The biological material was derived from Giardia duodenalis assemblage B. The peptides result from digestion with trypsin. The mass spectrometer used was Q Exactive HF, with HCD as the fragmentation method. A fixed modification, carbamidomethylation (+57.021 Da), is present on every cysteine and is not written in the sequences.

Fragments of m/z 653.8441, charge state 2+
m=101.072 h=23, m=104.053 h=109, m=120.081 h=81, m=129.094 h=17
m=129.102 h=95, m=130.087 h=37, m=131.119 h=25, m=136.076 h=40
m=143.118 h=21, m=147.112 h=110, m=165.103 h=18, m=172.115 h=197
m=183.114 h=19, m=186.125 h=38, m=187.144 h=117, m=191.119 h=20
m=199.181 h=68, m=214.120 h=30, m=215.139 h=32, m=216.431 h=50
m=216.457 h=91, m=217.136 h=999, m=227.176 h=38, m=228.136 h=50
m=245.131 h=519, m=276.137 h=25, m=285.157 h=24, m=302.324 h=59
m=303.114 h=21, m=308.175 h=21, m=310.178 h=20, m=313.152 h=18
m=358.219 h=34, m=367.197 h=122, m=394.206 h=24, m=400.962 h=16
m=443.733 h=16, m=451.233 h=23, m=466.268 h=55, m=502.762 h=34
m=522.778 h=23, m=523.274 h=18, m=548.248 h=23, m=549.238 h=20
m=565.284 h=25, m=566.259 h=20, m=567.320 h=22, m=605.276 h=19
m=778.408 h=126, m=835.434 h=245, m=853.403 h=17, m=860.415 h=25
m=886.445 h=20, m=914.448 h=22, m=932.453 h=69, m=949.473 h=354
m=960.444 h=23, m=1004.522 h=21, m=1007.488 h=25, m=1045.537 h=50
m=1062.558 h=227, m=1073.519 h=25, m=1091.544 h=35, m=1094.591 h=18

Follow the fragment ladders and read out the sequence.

The precursor at m/z 653.8441 with charge 2+ has a neutral mass of 1305.674 Da.

y-ion ladder, read starting at the C-terminus, from H2O plus a proton (19.018):
y1 147.112: +128.094 = K
y2 310.178: +163.066 = Y
y3 367.197: +57.019 = G
y4 466.268: +99.071 = V
y5 567.320: +101.052 = T
y7 778.408: +211.088 = possibly N + P (order not shown)
y8 835.434: +57.026 = G
y9 949.473: +114.039 = N
y10 1062.558: +113.085 = L/I
Intact peptide (MH+) less the final y ion: 244.12 = possibly F + P, or L/I + M (order not shown)

b ladder from the N-terminus, baseline proton = 1.007:
b2 245.131: +244.124 = possibly F + P, or L/I + M (order not shown)
b3 358.219: +113.088 = L/I

That gives (244.124 Da)LNG(211.088 Da)TVGYK; these steps do not settle the rest. L is written for L/I.

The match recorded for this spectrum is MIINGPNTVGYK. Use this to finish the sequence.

Gap 244.124 -> MI (244.125)
Gap 211.088 -> PN (211.096)
The peptide's calculated mass is 1305.675 Da.

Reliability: confident
Peak assignments:
104.053	immonium M
129.102	y1-H2O
130.087	y1-NH3
136.076	immonium Y
147.112	y1
199.181	internal II-CO
217.136	a2
227.176	internal II
228.136	internal IN
245.131	b2
285.157	internal ING
310.178	y2
313.152	internal PNT
358.219	b3
367.197	y3
466.268	y4
522.778	y10-H2O^2
523.274	y10-NH3^2
567.320	y5
778.408	y7
835.434	y8
932.453	y9-NH3
949.473	y9
1045.537	y10-NH3
1062.558	y10